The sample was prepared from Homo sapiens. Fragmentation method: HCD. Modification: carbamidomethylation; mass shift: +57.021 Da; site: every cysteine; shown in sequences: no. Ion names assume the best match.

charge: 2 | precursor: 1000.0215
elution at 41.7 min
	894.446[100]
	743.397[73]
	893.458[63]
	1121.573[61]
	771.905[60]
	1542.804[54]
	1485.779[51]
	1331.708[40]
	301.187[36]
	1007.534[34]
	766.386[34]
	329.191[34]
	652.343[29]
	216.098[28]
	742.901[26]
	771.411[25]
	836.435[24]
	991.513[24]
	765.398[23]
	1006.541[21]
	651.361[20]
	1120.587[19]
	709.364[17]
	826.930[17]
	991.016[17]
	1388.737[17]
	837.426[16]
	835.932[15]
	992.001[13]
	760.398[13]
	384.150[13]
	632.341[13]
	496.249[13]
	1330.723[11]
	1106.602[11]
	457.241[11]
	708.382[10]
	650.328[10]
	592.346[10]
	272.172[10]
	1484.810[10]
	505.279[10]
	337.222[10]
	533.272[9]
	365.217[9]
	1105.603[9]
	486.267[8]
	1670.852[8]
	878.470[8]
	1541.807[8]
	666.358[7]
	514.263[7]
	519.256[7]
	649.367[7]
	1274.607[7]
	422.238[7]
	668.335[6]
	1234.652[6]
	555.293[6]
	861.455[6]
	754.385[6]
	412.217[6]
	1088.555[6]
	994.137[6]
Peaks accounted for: y2 +PR = 272.172 | y3 +G = 329.191 | y5 +PQ(deam) = 555.293 | y6 +P = 652.343 | y7 +G = 709.364 | y8 +G = 766.386 | y9 +A = 837.426 | y10 +G = 894.446 | y11 +I = 1007.534 | y12 +N = 1121.573 | y13 +I = 1234.652 | y14 +P = 1331.708 | y14^2 = 666.358 | y15 +G = 1388.737 | y16 +P = 1485.779 | y16^2 = 743.397 | y17 +G = 1542.804 | y17^2 = 771.905 | y18^2 +Q = 835.932 | b3 +TGG = 216.098 | b5 +IQ = 457.241 | b6 +G = 514.263 | b8 +PG = 668.335 | b9 +P = 765.398 | b10 +I = 878.470 | b12 +NI = 1105.603 | b18 = 1541.807 | b19 +Q(deam) = 1670.852 | b6-18 = 496.249 | b8-18 = 650.328 | b10-17 = 861.455 | a6 = 486.267 | p-18^2 = 991.016 | p-17^2 = 991.513 | internal-PGPI = 365.217 | internal-PGPINI = 592.346 | y18^2 M+1 = 836.435 | b12 M+1 = 1106.602
Match: TGGIQGPGPINIGAGGPPQ(deam)GPR - 98%
PTMs: deamidation on Q19
Chemical formula: C86H139N27O28
Intensity explained: 70%
Backbone bonds with an ion: 18 of 21